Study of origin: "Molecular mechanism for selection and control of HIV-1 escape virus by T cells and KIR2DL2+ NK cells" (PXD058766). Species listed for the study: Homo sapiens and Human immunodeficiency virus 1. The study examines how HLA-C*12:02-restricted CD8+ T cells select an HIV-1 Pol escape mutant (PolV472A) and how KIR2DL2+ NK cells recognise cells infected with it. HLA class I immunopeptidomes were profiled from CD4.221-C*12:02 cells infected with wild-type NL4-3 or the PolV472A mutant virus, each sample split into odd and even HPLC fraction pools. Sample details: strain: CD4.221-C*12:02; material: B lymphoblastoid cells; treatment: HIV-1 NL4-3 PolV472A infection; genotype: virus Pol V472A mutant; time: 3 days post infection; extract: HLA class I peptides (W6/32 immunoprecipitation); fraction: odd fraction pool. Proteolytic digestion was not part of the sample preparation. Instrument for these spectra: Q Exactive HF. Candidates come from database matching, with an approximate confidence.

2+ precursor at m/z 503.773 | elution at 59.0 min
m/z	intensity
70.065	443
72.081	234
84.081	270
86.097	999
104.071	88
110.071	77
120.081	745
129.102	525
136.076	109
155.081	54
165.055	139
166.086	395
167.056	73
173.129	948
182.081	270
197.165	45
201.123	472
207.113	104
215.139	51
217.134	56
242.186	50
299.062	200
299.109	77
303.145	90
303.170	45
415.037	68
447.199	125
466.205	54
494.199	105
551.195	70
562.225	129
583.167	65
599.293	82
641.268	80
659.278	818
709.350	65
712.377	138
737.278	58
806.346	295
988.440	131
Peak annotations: imm L/I (86.097), imm F (120.081), y1 (182.081), b7 (712.377), imm Y (136.076), b6 (599.293), imm H (110.071)
First choice: AAHFTALLY
Posterior probability: 0.90
Mods: none | Formula: C49H71N11O12 | Source protein: Serine-protein kinase ATM (ATM, Q13315) | Protein positions: 1949-1957 | Taxon: Homo sapiens | Measured neutral mass: 1005.531 Da | Residues whose order the peaks leave open: A1-A6